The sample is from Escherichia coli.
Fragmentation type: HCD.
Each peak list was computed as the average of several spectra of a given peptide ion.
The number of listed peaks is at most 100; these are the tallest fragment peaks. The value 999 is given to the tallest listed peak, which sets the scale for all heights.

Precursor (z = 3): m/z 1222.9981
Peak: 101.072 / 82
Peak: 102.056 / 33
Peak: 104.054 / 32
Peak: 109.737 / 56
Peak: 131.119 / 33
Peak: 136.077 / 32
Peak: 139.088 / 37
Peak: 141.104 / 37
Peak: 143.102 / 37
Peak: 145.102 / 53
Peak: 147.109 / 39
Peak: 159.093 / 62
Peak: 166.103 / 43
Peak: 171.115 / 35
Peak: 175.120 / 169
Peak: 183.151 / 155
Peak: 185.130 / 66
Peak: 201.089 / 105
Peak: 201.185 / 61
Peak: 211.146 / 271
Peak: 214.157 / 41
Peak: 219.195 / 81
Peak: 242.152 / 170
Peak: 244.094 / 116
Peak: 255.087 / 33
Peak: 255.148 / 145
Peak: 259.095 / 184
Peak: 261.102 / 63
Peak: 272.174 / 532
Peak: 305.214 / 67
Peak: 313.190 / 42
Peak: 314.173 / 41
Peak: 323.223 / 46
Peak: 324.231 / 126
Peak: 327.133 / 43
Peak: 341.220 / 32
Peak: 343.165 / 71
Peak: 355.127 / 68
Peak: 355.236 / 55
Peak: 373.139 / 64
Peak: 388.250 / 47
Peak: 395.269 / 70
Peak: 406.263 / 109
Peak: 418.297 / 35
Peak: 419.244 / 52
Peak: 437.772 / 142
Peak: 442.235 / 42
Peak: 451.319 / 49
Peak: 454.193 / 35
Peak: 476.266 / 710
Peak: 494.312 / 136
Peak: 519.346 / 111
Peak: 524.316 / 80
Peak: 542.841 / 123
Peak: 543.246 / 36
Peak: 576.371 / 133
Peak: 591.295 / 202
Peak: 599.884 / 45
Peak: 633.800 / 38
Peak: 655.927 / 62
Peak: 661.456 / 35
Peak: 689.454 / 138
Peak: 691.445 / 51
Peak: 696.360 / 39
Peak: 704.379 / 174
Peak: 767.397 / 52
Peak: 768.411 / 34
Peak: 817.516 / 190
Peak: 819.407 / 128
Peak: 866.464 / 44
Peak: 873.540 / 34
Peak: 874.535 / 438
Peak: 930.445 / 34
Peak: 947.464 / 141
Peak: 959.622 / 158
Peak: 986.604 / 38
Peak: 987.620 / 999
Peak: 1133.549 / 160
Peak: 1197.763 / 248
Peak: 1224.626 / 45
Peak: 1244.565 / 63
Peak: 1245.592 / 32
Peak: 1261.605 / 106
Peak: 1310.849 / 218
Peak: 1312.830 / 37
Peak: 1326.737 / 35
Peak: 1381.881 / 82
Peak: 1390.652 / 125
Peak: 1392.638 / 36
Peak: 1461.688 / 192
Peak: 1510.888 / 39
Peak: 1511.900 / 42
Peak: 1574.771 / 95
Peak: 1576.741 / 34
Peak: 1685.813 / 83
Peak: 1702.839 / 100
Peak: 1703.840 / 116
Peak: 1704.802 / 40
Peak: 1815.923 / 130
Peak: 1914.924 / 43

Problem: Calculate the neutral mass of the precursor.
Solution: The calculation (m/z − 1.00728) × 3 returns 3665.972 Da.

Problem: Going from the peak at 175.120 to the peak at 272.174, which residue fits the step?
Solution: The gap amounts to 97.054; the matching residue is proline (P) at residue mass 97.053.

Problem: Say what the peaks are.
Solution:
  101.072 imm Q
  102.056 imm E
  159.093 imm W
  171.115 int. LG
  175.120 y1
  183.151 int. LP-CO
  185.130 int. IA
  201.089 int. AE
  211.146 int. LP
  214.157 int. LQ-CO
  242.152 int. LQ
  244.094 int. EN
  255.148 y2-NH3
  272.174 y2
  305.214 tag ion
  313.190 int. QLA
  314.173 int. IAE
  324.231 int. LPL
  341.220 int. VIQ
  355.236 int. IQL
  395.269 int. PLIA
  406.263 b1
  419.244 y3
  442.235 int. QLAE
  476.266 y4
  519.346 b2
  524.316 int. PLIAE
  576.371 b3
  591.295 y5
  661.456 a4
  689.454 b4
  704.379 y6
  817.516 b5
  819.407 y7
  874.535 b6
  930.445 y8-NH3
  947.464 y8
  959.622 a7
  987.620 b7
  1133.549 y9
  1197.763 b9
  1261.605 y10
  1310.849 b10
  1381.881 b11
  1390.652 y11
  1461.688 y12
  1574.771 y13
  1685.813 y14-NH3
  1702.839 y14
  1703.840 y14 iso1
  1815.923 y15

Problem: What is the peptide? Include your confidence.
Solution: [iTRAQ8plex]-TLGLQGLPLIAENGAVIQLAEQWQDIDGFPR [99%]

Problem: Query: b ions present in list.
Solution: b1, b2, b3, b4, b5, b6, b7, b9, b10 and b11.